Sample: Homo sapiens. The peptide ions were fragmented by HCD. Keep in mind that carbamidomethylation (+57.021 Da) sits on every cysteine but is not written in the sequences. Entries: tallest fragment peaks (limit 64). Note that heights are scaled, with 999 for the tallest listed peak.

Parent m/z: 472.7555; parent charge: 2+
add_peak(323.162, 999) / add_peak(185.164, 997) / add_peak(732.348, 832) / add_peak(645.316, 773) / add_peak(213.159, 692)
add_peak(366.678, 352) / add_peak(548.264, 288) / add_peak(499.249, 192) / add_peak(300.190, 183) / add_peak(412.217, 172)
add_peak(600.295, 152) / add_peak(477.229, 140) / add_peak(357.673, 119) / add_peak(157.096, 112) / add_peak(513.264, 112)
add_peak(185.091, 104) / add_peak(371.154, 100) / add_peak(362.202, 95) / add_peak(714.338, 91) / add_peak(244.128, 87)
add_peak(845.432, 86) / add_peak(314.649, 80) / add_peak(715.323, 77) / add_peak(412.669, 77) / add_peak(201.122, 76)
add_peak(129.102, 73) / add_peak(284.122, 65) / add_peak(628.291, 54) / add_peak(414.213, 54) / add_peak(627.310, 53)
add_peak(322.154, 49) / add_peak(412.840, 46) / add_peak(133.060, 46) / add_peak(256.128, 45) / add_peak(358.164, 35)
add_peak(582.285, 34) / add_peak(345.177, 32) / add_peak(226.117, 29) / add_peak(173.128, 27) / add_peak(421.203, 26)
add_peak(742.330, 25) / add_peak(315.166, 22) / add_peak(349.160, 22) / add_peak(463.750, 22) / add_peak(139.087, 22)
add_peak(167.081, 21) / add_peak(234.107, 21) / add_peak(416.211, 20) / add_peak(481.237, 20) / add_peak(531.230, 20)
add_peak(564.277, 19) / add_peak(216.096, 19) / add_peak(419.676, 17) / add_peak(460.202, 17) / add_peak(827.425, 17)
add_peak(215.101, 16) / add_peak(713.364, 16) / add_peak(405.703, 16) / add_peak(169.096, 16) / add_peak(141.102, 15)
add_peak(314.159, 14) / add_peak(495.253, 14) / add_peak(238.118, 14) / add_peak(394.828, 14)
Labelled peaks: 133.060 -> y1, 234.107 -> y2, 362.202 -> y3, 477.229 -> y4, 548.264 -> y5, 645.316 -> y6, 323.162 -> y6++, 732.348 -> y7, 366.678 -> y7++, 845.432 -> y8, 213.159 -> b2, 300.190 -> b3, 216.096 -> y2-H2O, 345.177 -> y3-NH3, 460.202 -> y4-NH3, 627.310 -> y6-H2O, 628.291 -> y6-NH3, 314.159 -> y6-H2O++, 314.649 -> y6-NH3++, 714.338 -> y7-H2O, 715.323 -> y7-NH3, 357.673 -> y7-H2O++, 358.164 -> y7-NH3++, 827.425 -> y8-H2O, 414.213 -> y8-H2O++, 185.164 -> a2, 463.750 -> precursor-H2O++, 141.102 -> int PA-CO, 157.096 -> int SP-CO, 167.081 -> int SP-H2O, 169.096 -> int PA, 173.128 -> int LS-CO, 185.091 -> int SP, 201.122 -> int LS, 238.118 -> int SPA-H2O, 244.128 -> int DK, 256.128 -> int SPA, 284.122 -> int PAD, 315.166 -> int ADK, 371.154 -> int SPAD, 412.217 -> int PADK, 416.211 -> int ADKT, 513.264 -> int PADKT
Rank 1: VLSPADKTN (0.99)
Modified residues: none | Chemical formula: C40H69N11O15 | Explained intensity: 89% | Source protein: Hemoglobin subunit alpha (HBA1, P69905) | Protein positions: 2-10 | Stretches of unproven order: none